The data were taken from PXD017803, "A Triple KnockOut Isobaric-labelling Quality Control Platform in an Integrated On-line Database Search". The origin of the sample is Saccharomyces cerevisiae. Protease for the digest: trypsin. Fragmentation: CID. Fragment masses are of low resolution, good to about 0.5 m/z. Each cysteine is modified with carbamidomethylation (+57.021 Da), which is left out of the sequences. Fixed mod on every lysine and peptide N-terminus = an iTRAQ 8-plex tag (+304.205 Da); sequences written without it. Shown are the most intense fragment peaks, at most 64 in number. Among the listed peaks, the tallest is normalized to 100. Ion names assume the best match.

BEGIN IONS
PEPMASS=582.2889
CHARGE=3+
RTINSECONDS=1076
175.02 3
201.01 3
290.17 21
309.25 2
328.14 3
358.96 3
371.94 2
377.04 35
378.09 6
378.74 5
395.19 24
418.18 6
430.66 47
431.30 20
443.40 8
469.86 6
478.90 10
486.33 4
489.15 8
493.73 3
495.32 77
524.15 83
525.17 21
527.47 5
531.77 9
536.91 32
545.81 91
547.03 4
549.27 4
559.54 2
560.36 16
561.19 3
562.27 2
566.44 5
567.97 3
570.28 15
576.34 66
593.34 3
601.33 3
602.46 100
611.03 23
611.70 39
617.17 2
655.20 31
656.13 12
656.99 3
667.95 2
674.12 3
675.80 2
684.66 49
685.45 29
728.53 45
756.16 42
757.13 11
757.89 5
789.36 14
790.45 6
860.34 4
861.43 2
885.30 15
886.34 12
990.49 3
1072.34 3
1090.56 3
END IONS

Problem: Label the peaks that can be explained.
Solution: 175.02 [y1 +R]; 290.17 [y2 +D]; 377.04 [y3 +S]; 524.15 [y4 +F]; 655.20 [y5 +M]; 328.14 [y5++]; 756.16 [y6 +T]; 378.74 [y6++]; 885.30 [y7 +E]; 443.40 [y7++]; 478.90 [y8++ +A]; 593.34 [y11++ +GGD]; 418.18 [b1 +I]; 489.15 [b2 +A]; 560.36 [b3 +A]; 789.36 [b6 +GGD]; 395.19 [b6++]; 860.34 [b7 +A]; 430.66 [b7++]; 495.32 [b8++ +E]; 1090.56 [b9 +T]; 545.81 [b9++]; 611.70 [b10++ +M]; 684.66 [b11++ +F]; 728.53 [b12++ +S]; 486.33 [b8-H2O++]; 536.91 [b9-H2O++]; 602.46 [b10-H2O++]; 675.80 [b11-H2O++]; 576.34 [precursor-H2O+++]; 378.09 [y3 M+1]; 525.17 [y4 M+1]; 561.19 [b3 M+1]; 656.13 [y5 M+1]; 757.13 [y6 M+1]; 790.45 [b6 M+1]; 861.43 [b7 M+1]

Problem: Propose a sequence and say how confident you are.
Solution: IAAGGDAETMFSDR
Confidence in the match: very strong